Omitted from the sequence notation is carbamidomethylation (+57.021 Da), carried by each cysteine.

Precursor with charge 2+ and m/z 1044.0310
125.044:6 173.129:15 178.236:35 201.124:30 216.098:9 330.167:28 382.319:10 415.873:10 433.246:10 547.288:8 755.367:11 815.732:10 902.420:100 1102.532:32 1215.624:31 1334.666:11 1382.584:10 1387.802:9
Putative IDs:
- TVEVTNEVLSLPEEAQSNK | 0.90
PTMs: none; Elemental formula: C88H147N23O35; Monoisotopic mass: 2086.0430 Da; Bonds covered: 6 of 18; Protein: Heterogeneous nuclear ribonucleoprotein U-like protein 1 (LOC113505054, A0A7E5WSU1); Organism: Trichoplusia ni; Measured neutral mass: 2086.047 Da
Marked peaks: 173.129: a2+ | 201.124: b2+ | 216.098: int TN | 330.167: b3+ | 547.288: y5+ | 755.367: b7-H2O+ | 902.420: y8+ | 1102.532: y10+ | 1215.624: y11+

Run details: Species listed for the study: Spodoptera frugiperda and Trichoplusia ni. Sample details: strain: High Five; material: cells; extract: tryptic peptides, high pH reversed-phase prefractionated; method: MaxQuant Andromeda peak list, HCD FTMS. The proteins had been digested by trypsin. Note that fragments of known charge are reported as if singly charged.